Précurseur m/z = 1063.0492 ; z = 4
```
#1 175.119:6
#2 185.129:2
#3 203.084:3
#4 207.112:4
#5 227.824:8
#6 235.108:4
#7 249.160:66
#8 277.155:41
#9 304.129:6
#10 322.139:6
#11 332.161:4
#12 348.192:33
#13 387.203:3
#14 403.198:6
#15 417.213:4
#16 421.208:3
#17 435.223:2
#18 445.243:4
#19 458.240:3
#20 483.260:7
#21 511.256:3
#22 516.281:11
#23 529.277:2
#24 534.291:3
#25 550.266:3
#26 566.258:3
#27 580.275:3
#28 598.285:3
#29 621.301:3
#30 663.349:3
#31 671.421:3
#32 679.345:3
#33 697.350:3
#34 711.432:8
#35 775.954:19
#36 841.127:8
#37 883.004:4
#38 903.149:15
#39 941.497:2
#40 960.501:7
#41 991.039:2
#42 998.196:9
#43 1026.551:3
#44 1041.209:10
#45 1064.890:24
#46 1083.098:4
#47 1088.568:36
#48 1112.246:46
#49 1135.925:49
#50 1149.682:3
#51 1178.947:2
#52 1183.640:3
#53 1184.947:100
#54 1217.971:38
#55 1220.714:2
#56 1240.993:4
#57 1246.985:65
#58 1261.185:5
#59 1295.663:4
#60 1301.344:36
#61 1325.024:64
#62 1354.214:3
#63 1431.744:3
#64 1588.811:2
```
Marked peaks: y_34^3 (1184.947), a_2 (249.160), y_36^3 (1246.985), y_38^3 (1325.024), y_33^3 (1135.925), y_32^3 (1112.246), b_2 (277.155), y_35^3 (1217.971), y_31^3 (1088.568), y_37^3 (1301.344), b_3 (348.192), y_30^3 (1064.890), y_14^2 (775.954), y_25^3 (903.149), y_29^3 (1041.209), y_28^3 (998.196), y_13^2 (711.432), y_23^3 (841.127), y_27^3 (960.501), a_4 (483.260), y_1 (175.119), int. AYS-H2O (304.129), int. AYS (322.139), y_23^2 (1261.185), int. AY-CO (207.112), y_20^2 (1083.098), y_16^2 (883.004), int. AY (235.108), b_6-H2O (679.345), b_4 (511.256), y_10-NH3 (1149.682), b_6 (697.350), b_5 (598.285), y_6 (671.421), y_27-NH3^2 (1431.744), b_5-H2O (580.275), y_25^2 (1354.214), y_19^2 (1026.551), int. AYSV (421.208), int. IA (185.129), y_18^2 (991.039), y_11-NH3 (1220.714), y_26^3 (941.497), int. IAYS (435.223)
Likeliest peptide: YIAYSVFAAAAELGDADRAELASEVDEALAPLREQGLVVR - 0.99
Modified residues: none
Formula: C188H298N50O62
Theoretical neutral mass: 4248.1703 Da
Share of listed intensity explained: 91%
Cleavages seen: 23 of 39
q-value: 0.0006
Observed mass: 4248.168 Da

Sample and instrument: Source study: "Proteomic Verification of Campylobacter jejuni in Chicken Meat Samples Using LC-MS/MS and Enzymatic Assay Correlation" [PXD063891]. Experimental condition: material: bacterial colonies isolated from retail chicken meat; medium: selective agar, microaerobic, 37 °C; extract: whole-cell lysate, in-gel trypsin digest. Digested with trypsin. The mass spectrometer was Orbitrap Exploris 240.